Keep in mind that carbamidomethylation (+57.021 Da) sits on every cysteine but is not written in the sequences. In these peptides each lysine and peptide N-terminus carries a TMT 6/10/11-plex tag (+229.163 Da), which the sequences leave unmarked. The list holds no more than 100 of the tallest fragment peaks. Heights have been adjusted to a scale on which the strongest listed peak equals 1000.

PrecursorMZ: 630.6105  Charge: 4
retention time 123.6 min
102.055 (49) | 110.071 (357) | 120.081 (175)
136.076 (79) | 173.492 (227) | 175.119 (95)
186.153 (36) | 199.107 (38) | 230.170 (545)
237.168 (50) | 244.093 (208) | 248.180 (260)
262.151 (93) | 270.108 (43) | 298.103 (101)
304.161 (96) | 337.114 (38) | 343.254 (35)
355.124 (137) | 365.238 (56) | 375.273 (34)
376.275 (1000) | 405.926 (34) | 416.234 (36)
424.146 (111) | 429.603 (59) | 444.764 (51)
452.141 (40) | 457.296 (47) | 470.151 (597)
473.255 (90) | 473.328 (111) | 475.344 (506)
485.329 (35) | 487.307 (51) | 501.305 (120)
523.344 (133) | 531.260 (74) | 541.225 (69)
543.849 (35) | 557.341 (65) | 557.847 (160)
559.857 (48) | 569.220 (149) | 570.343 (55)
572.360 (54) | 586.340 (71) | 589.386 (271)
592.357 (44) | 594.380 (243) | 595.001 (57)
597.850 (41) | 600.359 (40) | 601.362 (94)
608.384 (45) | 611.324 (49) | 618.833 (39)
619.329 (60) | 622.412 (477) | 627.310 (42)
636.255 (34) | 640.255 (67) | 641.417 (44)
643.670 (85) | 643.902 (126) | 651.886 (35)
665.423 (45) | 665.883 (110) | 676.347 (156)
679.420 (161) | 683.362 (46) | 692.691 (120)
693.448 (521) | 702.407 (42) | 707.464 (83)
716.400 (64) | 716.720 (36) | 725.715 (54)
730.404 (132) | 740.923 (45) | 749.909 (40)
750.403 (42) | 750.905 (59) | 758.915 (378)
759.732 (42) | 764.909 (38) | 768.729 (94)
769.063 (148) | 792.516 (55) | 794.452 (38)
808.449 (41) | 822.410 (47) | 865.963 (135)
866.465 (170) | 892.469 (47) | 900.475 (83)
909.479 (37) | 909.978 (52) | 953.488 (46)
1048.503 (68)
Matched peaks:
* 376.275 = y1 +K
* 475.344 = y2 +V
* 589.386 = y3 +N
* 416.234 = b2 +AD
* 531.260 = b3 +D
* 444.764 = b4++ +K
* 501.305 = b5++ +L
* 557.847 = b6++ +I
* 601.362 = b7++ +S
* 665.883 = b8++ +E
* 730.404 = b9++ +E
* 758.915 = b10++ +G
* 808.449 = b11++ +V
* 865.963 = b12++ +D
* 909.479 = b13++ +S
* 572.360 = y3-NH3
* 750.905 = y12-H2O++
* 592.357 = b7-H2O++
* 749.909 = b10-H2O++
* 750.403 = b10-NH3++
* 900.475 = b13-H2O++
* 102.055 = immonium E
* 230.170 = whole tag
* 866.465 = b12++ M+1
* 909.978 = b13++ M+1
Assignment: ADDKLISEEGVDSLNVK
Match probability: 99%
Mods: only the fixed ones | Error: +1.2 ppm | Explained intensity: 37% | Bond coverage: 15 of 16 | Measured neutral mass: 2518.413 Da | Order not shown by the fragments: A1-D2

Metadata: Species sampled: Sus scrofa domesticus. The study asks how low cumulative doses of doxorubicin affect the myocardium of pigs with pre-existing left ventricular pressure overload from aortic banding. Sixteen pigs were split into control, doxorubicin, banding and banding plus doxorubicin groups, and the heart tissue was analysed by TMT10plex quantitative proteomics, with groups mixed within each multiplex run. Sample details: strain: Large White; material: myocardial tissue. Protease: trypsin. Instrument and fragmentation method: Orbitrap Fusion, HCD.